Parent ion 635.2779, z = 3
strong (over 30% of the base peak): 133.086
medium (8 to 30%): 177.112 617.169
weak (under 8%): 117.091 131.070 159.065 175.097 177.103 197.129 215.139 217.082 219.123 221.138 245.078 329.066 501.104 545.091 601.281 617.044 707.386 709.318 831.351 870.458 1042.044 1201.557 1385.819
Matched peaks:
y6 707.386
y7 +Y 870.458
y10 +SED 1201.557
y10^2 601.281
y12^2 +SE 709.318
y14^2 +DE 831.351
a2 215.139
Peptide: EIDESESEDYAKEGFR
Certainty: fairly confident
Molecular formula: C80H118N20O34; Mass error: -0.0 ppm; Matched intensity: 7%

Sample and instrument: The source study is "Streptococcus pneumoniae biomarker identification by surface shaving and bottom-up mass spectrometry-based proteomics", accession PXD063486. The specimen is from Streptococcus pneumoniae. Cleavage enzyme: trypsin.